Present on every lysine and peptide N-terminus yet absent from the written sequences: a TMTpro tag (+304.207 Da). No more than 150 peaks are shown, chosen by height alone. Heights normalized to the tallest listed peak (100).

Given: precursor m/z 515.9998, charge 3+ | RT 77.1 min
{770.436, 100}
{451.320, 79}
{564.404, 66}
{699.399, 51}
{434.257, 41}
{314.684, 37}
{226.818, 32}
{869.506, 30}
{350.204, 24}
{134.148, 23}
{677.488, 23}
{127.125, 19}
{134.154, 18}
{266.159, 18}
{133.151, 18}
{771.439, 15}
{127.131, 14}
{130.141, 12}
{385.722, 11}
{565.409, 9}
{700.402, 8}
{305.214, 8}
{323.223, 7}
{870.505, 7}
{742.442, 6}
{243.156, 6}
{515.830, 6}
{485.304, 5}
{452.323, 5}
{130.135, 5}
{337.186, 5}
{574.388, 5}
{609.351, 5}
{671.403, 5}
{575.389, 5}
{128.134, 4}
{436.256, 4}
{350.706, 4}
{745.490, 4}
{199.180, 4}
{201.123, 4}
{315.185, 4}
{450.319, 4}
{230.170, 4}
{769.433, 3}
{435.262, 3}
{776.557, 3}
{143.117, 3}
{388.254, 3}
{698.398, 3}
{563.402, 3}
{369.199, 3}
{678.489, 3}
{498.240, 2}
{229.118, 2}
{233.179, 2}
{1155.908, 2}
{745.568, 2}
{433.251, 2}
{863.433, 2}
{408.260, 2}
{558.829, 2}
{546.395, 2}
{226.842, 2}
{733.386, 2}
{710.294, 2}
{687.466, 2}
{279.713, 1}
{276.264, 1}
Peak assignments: reporter (127.125) | reporter (127.131) | reporter (128.134) | reporter (130.135) | reporter (130.141) | reporter (133.151) | reporter (134.148) | reporter (134.154) | whole tag (305.214) | internal PPAA (337.186) | b1 (434.257) | b1+i (435.262) | internal PPAAV (436.256) | y1 (451.320) | y1+i (452.323) | y2-H2O (546.395) | y2 (564.404) | y2+i (565.409) | a4 (671.403) | y3 (677.488) | y3+i (678.489) | b4 (699.399) | b4+i (700.402) | a5 (742.442) | b5 (770.436) | b5+i (771.439) | y4 (776.557) | b6 (869.506) | b6+i (870.505)
Candidate sequences:
- T(+27.99)PPAAVLLK	good, 90%
Precursor error: -0.7 ppm
Cleavages seen: 6 of 8
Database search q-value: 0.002

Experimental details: Proteolysis was carried out with trypsin. Analysis was carried out on Orbitrap Fusion Lumos.